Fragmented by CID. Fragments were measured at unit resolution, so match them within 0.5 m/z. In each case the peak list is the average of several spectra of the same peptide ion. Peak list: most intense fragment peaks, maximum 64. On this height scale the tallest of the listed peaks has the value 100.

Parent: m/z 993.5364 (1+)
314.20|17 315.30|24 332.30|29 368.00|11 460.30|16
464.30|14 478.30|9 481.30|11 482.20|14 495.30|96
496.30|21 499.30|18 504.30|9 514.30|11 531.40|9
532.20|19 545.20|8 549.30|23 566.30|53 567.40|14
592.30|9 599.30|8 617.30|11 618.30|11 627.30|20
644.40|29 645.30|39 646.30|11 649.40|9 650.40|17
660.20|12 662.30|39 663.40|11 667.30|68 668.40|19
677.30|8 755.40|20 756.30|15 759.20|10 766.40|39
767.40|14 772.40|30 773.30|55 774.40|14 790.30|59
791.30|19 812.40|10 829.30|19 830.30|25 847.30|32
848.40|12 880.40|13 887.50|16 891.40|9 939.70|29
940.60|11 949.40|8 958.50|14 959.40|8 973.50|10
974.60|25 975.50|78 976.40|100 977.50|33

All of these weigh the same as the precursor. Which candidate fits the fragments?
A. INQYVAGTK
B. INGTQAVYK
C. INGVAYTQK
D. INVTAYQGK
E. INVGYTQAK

Candidate D: INVTAYQGK.

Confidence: firm, 99%
Identified fragments:
ion	m/z
y4	495.30
parent-H2O	975.50
y6	667.30
b7	790.30
y5	566.30
b6-NH3	645.30
y7	766.40
b6	662.30
b8	847.30
b7-H2O	772.40
b6-H2O	644.40
y4 M+1	496.30
y6 M+1	668.40
b8-H2O	829.30
b7 M+1	791.30
b5	499.30
y3-H2O	314.20
y7 M+1	767.40
y5 M+1	567.40
y8	880.40
b8 M+1	848.40
b6 M+1	663.40
b6-NH3 M+1	646.30
b5-H2O	481.30